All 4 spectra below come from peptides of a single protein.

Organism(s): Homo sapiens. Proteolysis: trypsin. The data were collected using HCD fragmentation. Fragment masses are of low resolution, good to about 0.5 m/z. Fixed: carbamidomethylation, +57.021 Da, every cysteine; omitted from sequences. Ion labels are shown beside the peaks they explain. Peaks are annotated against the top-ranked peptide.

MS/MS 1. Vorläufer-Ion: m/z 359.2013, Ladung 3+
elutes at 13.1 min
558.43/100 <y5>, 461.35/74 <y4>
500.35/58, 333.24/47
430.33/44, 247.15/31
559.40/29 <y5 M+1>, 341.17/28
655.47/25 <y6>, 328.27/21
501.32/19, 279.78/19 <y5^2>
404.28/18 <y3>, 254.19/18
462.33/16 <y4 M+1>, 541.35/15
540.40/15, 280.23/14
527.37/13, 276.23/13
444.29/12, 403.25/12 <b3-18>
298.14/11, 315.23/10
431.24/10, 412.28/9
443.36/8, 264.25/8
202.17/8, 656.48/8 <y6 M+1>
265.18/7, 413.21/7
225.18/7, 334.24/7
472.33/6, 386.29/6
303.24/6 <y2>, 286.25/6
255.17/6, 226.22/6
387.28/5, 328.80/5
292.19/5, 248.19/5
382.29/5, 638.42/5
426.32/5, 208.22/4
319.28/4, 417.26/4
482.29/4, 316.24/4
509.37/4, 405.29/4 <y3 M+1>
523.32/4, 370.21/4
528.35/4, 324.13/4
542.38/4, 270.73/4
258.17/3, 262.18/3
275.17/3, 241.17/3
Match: EYKPPGTRK
Confidence: 98%
Alternatives: none

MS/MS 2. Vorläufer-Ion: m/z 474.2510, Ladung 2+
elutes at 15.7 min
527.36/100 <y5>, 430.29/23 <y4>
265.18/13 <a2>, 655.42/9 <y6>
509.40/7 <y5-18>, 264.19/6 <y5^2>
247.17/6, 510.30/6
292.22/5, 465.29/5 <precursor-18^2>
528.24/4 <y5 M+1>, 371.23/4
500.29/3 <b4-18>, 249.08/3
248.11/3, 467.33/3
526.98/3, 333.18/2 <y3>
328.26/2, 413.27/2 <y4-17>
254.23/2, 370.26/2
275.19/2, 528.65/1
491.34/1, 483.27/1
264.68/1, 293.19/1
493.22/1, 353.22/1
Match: EYKPPGTR
Confidence: 99%
Alternatives: none

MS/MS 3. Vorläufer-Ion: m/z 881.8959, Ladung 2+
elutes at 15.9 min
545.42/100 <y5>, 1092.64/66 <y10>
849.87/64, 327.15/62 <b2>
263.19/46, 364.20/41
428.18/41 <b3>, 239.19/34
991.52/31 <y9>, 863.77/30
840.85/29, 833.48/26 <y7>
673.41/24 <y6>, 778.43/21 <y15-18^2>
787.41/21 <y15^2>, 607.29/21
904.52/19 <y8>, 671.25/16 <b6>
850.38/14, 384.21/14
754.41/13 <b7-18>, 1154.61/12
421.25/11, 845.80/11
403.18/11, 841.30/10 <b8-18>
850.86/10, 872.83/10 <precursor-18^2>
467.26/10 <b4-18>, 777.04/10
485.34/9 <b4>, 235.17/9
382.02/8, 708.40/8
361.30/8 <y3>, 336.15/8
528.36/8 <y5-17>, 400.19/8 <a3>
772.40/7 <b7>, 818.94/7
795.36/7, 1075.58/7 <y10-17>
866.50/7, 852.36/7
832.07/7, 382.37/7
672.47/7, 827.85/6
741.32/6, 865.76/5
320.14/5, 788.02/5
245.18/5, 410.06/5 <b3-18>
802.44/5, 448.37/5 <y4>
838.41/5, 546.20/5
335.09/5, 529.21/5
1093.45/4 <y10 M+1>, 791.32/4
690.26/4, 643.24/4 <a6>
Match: [Acetyl]-M[Oxidation]HTGGETSACKPSSVR
Confidence: 98%
Alternatives: none

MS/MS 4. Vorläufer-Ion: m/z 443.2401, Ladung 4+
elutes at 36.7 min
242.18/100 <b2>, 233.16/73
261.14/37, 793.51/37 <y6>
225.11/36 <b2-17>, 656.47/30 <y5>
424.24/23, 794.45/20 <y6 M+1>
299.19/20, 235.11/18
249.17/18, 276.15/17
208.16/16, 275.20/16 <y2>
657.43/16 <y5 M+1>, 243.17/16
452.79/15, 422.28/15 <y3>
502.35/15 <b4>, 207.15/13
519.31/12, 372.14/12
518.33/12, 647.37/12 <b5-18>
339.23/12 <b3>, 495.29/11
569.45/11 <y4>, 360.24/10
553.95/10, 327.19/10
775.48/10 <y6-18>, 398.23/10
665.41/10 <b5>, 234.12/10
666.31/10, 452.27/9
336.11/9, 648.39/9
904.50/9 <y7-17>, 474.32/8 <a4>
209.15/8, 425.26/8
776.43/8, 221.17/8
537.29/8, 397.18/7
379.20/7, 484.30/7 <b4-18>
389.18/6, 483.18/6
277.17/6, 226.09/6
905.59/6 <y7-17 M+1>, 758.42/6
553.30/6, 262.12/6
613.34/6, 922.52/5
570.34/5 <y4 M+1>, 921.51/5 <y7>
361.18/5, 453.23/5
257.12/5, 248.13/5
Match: IQPYYALQHSFFKK
Confidence: 99%
Alternatives: none

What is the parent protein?
Dual specificity tyrosine-phosphorylation-regulated kinase 1A (DYRK1A, Q13627).

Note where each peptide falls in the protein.
MHTGGETSACKPSSVR (1-16), EYKPPGTR (414-421), EYKPPGTRK (414-422), IQPYYALQHSFFKK (468-481).

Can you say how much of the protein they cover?
Out of 763 residues, 39; that is 5%.